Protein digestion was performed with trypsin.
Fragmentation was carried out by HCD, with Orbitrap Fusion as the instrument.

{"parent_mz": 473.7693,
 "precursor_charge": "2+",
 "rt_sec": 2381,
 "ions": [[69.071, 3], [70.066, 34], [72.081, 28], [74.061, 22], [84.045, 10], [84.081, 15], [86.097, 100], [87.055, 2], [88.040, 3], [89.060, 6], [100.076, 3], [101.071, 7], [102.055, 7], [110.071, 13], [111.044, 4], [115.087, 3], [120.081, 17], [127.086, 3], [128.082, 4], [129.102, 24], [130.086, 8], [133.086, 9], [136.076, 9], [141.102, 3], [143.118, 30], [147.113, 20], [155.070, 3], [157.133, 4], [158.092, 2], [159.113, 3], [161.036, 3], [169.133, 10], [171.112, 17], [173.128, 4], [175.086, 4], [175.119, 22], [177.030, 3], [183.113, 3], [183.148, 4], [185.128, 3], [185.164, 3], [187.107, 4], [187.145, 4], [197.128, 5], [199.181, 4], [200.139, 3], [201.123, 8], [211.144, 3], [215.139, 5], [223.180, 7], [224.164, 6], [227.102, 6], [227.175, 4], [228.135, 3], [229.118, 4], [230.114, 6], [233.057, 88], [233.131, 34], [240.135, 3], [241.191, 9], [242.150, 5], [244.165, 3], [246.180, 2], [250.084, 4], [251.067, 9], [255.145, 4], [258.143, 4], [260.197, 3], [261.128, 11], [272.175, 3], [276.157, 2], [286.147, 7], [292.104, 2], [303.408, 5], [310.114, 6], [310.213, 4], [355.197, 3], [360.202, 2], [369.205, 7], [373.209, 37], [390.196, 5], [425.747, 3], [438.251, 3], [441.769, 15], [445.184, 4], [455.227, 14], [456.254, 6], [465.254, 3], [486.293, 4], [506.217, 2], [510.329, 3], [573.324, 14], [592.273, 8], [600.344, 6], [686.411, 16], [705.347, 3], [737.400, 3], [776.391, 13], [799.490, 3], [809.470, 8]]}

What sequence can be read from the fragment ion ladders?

Precursor record: m/z 473.7693 | charge 2+ | neutral mass 945.524 Da.

y-ion series, C-terminus onward, starting at 19.018 (water plus a proton):
y1 147.113: +128.095 = K
y2 276.157: +129.044 = E
y3 373.209: +97.052 = P
y4 486.293: +113.084 = L/I
y5 573.324: +87.031 = S
y6 686.411: +113.087 = L/I
y7 799.490: +113.079 = L/I
How far from the last y ion to MH+? 147.04 = M(+15.99)

The spectrum is assigned to M[Oxidation]LLSLPEK, calculated mass 945.521 Da. The masses do not tell L from I, so that choice is not read from the ladders.

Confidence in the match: near certain, 99%
Explained peaks: 147.11 y1 +K, 276.16 y2 +E, 373.21 y3 +P, 486.29 y4 +L, 573.32 y5 +S, 686.41 y6 +L, 799.49 y7 +L, 261.13 b2 +M[Oxidation]L, 129.10 y1-H2O, 130.09 y1-NH3, 258.14 y2-H2O, 355.20 y3-H2O, 197.13 b2-CH4SO, 310.21 b3-CH4SO, 510.33 b5-CH4SO, 233.13 a2, 441.77 precursor-CH4SO++, 465.25 precursor-NH3++, 70.07 P immonium, 84.05 E-H2O immonium, 84.08 K-NH3 immonium, 86.10 L/I immonium, 102.06 E immonium